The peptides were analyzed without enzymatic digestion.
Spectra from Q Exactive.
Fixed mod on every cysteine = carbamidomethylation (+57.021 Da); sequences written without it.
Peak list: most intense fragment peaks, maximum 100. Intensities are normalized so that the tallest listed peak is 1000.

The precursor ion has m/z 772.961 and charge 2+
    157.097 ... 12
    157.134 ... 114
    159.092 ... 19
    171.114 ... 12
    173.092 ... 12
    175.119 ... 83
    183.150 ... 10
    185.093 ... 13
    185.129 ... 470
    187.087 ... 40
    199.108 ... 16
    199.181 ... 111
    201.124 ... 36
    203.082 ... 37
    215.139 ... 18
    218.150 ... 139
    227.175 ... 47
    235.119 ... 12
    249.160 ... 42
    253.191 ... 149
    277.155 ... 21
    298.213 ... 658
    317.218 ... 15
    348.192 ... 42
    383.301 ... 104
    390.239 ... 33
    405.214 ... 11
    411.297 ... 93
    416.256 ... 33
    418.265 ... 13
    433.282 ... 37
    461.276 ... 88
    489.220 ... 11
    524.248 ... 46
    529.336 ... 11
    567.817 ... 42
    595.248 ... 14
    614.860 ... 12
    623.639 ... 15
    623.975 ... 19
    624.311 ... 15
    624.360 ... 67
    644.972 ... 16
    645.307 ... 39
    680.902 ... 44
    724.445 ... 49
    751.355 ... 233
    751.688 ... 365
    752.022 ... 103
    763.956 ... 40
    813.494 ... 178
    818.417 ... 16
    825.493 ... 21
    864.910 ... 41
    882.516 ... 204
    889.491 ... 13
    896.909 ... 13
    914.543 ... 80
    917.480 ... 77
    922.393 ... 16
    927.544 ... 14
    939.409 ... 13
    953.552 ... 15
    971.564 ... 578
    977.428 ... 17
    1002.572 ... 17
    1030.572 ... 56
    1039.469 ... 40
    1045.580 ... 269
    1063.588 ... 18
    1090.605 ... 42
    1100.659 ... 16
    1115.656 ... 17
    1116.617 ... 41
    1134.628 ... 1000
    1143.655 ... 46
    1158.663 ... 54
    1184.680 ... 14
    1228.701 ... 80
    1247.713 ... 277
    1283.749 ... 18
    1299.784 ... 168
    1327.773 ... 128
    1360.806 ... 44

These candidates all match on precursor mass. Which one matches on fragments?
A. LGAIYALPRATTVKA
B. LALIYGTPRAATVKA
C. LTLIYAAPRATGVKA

Which one? B, LALIYGTPRAATVKA.

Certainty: confident
Peaks accounted for:
ion	m/z
y2	218.150
y3	317.218
y4	418.265
y8	813.494
y9	914.543
y10	971.564
y11	1134.628
y11++	567.817
y12	1247.713
y12++	624.360
y13	1360.806
y13++	680.902
b2	185.129
b3	298.213
b4	411.297
b12	1228.701
b12++	614.860
b13	1327.773
y2-NH3	201.124
y10-H2O	953.552
y11-H2O	1116.617
a2	157.134
a4	383.301
a13	1299.784
precursor-H2O++	763.956
int(TP-CO)	171.114
int(AT)	173.092
int(TP)	199.108
int(LI-CO)	199.181
int(LI)	227.175
int(IY-CO)	249.160
int(IY)	277.155
int(LIY)	390.239
int(ALIY)	461.276